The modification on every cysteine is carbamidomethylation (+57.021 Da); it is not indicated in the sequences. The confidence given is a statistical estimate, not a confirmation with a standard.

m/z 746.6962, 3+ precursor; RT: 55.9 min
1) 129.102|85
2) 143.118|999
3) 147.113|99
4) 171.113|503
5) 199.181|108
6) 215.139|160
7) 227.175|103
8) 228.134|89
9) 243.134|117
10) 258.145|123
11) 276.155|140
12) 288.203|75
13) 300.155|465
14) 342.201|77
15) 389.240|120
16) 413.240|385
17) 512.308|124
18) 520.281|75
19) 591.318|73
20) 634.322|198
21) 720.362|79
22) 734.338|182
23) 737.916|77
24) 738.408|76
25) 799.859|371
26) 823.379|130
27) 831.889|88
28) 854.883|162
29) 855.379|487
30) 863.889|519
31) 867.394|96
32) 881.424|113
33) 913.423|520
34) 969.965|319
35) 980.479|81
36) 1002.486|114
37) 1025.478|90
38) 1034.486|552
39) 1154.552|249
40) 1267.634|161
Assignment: AVELVQMDEDKLM(ox)EAMIEK
Posterior probability: 99%
Competing matches: none in contention
PTMs: oxidation on M13
Calculated monoisotopic mass: 2237.0629 Da
Explained intensity: 86%
Bond coverage: 14 of 18
Taxon: Caenorhabditis elegans
Precursor neutral mass: 2237.067 Da
Stretches of unproven order: A1-V2, D8-K11
Ion assignments:
1) 129.102|85 = y1-H2O
2) 143.118|999 = a2
3) 147.113|99 = y1
4) 171.113|503 = b2
5) 199.181|108 = ?
6) 215.139|160 = int(EL-CO)
7) 227.175|103 = ?
8) 228.134|89 = int(VQ)
9) 243.134|117 = int(EL)
10) 258.145|123 = y2-H2O
11) 276.155|140 = y2
12) 288.203|75 = ?
13) 300.155|465 = b3
14) 342.201|77 = int(VEL)
15) 389.240|120 = y3
16) 413.240|385 = b4
17) 512.308|124 = b5
18) 520.281|75 = y4
19) 591.318|73 = y5
20) 634.322|198 = ?
21) 720.362|79 = y6
22) 734.338|182 = y12++
23) 737.916|77 = ?
24) 738.408|76 = ?
25) 799.859|371 = y13++
26) 823.379|130 = ?
27) 831.889|88 = y14-CH4SO++
28) 854.883|162 = y14-H2O++
29) 855.379|487 = y14-NH3++
30) 863.889|519 = y14++
31) 867.394|96 = y7
32) 881.424|113 = y15-CH4SO++
33) 913.423|520 = y15++
34) 969.965|319 = y16++
35) 980.479|81 = y8
36) 1002.486|114 = y17-CH4SO++
37) 1025.478|90 = y17-H2O++
38) 1034.486|552 = y17++
39) 1154.552|249 = ?
40) 1267.634|161 = ?

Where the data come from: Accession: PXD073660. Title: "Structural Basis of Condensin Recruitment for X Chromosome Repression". Sample from Caenorhabditis elegans. Recorded for this sample: treatment: BS3 cross-linking; dose: 0.5 mM BS3; extract: in-gel trypsin digest of cross-linked bands. For digestion, trypsin was used. Instrument of acquisition: Orbitrap Ascend.